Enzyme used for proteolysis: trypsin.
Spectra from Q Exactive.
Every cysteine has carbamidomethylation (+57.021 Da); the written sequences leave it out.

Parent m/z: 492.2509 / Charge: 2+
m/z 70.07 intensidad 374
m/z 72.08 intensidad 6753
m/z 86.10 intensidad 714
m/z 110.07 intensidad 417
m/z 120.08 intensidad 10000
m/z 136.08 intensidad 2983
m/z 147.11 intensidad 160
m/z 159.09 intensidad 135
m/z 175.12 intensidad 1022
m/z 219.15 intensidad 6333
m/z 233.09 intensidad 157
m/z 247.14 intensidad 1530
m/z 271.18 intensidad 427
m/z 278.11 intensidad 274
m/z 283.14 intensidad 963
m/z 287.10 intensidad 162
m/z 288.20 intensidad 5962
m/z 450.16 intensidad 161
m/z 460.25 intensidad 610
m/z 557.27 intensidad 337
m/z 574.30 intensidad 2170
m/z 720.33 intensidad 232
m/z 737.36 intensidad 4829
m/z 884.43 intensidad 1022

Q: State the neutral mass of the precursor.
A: First m/z − 1.00728, then × 2: 982.487 Da.

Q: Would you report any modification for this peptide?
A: No, none.

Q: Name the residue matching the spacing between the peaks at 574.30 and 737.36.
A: The spacing of 163.06 matches tyrosine (Y), whose residue mass is 163.06.

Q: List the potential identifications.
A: VFYNGDLR
P(correct): 99%

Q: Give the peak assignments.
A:
| m/z | ion |
|---|---|
| 72.08 | imm(V) |
| 86.10 | imm(L/I) |
| 120.08 | imm(F) |
| 136.08 | imm(Y) |
| 175.12 | y1 |
| 219.15 | a2 |
| 247.14 | b2 |
| 271.18 | y2-NH3 |
| 278.11 | YN internal |
| 287.10 | NGD internal |
| 288.20 | y2 |
| 450.16 | YNGD internal |
| 460.25 | y4 |
| 557.27 | y5-NH3 |
| 574.30 | y5 |
| 720.33 | y6-NH3 |
| 737.36 | y6 |
| 884.43 | y7 |

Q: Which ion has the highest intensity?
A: That peak, m/z 120.08, is imm(F): the immonium ion of phenylalanine.